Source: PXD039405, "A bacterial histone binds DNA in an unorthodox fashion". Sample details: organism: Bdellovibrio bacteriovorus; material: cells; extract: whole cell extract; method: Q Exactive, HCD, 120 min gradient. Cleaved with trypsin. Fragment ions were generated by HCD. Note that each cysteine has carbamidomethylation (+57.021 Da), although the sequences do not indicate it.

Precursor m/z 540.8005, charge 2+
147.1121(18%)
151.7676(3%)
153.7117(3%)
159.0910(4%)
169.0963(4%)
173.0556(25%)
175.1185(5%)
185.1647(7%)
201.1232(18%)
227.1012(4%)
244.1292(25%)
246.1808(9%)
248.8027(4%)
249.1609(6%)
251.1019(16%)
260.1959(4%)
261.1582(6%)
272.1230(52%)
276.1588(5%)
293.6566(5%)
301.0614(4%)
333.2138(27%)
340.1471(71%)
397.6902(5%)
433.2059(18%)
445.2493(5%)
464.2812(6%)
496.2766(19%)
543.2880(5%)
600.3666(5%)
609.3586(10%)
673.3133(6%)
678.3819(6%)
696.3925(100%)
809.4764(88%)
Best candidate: DGVLSLYSVK [secure]
Formula: C49H81N11O16
Precursor error: +0.2 ppm
Cleavages seen: 8 of 9
Observed mass: 1079.586 Da
Residues the ladder does not order: D1-G2
Fragment assignments: y6 (696.3925) | y7 (809.4764) | b3 (272.1230) | y3 (333.2138) | a3 (244.1292) | b2 (173.0556) | y4 (496.2766) | internal LS (201.1232) | y1 (147.1121) | internal YS (251.1019) | y5 (609.3586) | y2 (246.1808) | y6-18 (678.3819)